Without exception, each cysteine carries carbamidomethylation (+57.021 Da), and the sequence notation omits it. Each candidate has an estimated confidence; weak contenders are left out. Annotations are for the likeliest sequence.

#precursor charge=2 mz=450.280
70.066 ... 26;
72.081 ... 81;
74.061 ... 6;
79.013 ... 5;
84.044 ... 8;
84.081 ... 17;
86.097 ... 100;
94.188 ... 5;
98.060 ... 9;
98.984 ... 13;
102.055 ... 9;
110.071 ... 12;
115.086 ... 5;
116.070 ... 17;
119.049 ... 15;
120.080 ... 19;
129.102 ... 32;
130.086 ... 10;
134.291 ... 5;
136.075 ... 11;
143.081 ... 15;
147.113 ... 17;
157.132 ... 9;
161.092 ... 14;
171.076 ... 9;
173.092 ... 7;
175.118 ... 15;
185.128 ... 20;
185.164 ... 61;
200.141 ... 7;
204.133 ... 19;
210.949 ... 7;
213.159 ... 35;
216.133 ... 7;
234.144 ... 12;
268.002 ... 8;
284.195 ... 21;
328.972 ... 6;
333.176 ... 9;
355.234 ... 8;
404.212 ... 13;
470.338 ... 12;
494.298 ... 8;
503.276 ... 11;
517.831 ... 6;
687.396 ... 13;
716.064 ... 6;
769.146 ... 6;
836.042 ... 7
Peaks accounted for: y1 +K 147.113 | y2 +G 204.133 | y3 +E 333.176 | y4 +A 404.212 | y5 +V 503.276 | y7 +AL 687.396 | b2 +VL 213.159 | b3 +A 284.195 | y1-H2O 129.102 | y1-NH3 130.086 | a2 185.164 | internal-LA-CO 157.132 | internal-LA 185.128 | internal-ALVA 355.234 | imm. V 72.081 | imm. E-H2O 84.044 | imm. K-NH3 84.081 | imm. L/I 86.097 | imm. E 102.055
Best hit: VLALVAEGK
Confidence: confident
Share of listed intensity explained: 62% | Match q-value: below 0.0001 | Protein match: Transcriptional regulatory protein DevR (DosR) (devR, A0A0K2G6X7) | Order not shown by the fragments: V1-L2

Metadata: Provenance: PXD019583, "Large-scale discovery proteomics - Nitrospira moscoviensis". Species of origin: Nitrospira moscoviensis. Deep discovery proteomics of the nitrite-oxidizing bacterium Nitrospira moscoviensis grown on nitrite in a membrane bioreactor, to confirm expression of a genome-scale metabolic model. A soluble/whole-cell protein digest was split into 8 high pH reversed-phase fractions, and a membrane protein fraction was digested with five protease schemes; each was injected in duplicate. Conditions of this sample: run type: fraction series; strain: M-1; genome: NZ_CP011801.1; material: cells; medium: NOB mineral salts medium with nitrite; setting: membrane bioreactor, steady state; extract: soluble protein fraction, high pH reversed-phase fractionated; fraction: high pH fraction 8. Enzyme used for proteolysis: trypsin. Instrument: Q Exactive.